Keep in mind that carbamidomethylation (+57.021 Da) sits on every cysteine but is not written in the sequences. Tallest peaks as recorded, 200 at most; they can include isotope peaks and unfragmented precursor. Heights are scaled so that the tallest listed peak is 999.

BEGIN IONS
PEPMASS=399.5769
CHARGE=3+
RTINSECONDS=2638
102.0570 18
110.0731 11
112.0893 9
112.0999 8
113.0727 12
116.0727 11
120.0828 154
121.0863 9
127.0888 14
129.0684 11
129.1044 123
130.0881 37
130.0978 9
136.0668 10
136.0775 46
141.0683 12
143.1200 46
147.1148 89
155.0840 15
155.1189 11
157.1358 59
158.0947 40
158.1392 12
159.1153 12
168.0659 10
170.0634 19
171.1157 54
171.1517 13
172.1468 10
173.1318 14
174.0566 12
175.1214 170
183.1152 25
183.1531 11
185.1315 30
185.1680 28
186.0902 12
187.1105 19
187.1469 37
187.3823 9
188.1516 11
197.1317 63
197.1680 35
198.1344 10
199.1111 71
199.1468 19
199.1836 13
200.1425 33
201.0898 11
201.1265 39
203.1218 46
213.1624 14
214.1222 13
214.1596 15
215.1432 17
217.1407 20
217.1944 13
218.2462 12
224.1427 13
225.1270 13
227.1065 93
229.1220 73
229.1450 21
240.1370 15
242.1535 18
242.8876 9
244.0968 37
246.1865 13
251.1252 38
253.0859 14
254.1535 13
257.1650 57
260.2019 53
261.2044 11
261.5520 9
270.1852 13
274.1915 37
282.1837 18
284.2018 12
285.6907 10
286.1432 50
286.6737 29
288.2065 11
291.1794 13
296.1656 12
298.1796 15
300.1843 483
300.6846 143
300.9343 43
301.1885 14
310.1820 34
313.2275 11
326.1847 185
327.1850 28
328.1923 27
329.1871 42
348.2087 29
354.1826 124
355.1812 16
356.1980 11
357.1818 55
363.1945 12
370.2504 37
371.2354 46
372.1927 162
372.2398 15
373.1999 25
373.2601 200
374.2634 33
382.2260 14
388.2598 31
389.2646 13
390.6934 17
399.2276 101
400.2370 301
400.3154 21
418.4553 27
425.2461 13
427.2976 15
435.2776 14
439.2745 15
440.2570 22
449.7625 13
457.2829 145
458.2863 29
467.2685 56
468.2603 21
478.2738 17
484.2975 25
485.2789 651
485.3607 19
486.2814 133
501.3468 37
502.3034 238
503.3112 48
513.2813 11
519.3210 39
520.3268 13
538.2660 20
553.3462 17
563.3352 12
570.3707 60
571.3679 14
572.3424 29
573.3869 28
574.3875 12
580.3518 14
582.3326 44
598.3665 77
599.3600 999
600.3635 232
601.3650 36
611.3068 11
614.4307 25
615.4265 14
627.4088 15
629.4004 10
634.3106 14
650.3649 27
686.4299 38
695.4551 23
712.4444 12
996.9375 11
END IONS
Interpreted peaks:
y1 175.1214
y2 274.1915
y3 373.2601
y4 502.3034
y5 599.3600
y5^2 300.1843
y6 712.4444
b2 200.1425
b3 257.1650
b4 372.1927
b5 485.2789
b6 598.3665
b7^2 348.2087
y1-NH3 158.0947
y4-H2O 484.2975
y5-NH3 582.3326
y5-H2O^2 291.1794
b2-NH3 183.1152
b3-NH3 240.1370
b3-H2O^2 120.0828
b4-H2O 354.1826
b5-H2O 467.2685
b6-H2O 580.3518
a2 172.1468
a5 457.2829
a6 570.3707
int(AG) 129.0684
int(VV-CO) 171.1517
int(PE-CO) 199.1111
int(VV) 199.1468
int(DI-CO) 201.1265
int(PE) 227.1065
int(DI) 229.1220
int(AGD) 244.0968
int(GDI) 286.1432
int(EVV-H2O) 310.1820
int(EVV) 328.1923
int(AGDI) 357.1818
int(GDII) 399.2276
int(PEVV) 425.2461
immonium E 102.0570
immonium R-NH3 112.0893
y5^2 13C 300.6846
y5^2 13C2 301.1885
b4 13C 373.1999
y3 13C 374.2634
a5 13C 458.2863
b5 13C 486.2814
y4 13C 503.3112
y5 13C 600.3635
y5 13C2 601.3650
Matches:
  KAGDIIPEVVR: very high
Modified residues: none
Formula: C53H93N15O16
Calculated mass: 1195.6925 Da
Error: +13.7 ppm
Taxon: Brochothrix thermosphacta
Neutral mass: 1195.709 Da

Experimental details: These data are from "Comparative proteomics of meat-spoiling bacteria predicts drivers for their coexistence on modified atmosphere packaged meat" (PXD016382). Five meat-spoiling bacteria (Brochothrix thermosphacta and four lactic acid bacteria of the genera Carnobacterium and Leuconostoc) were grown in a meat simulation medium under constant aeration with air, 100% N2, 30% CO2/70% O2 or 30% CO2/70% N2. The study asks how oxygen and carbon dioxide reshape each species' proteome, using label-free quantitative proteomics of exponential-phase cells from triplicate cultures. Recorded for this sample: material: bacterial cells; medium: meat simulation medium; time: exponential growth phase. Peptides were produced with trypsin as the protease. Note that the data were acquired on Q Exactive HF-X with HCD fragmentation.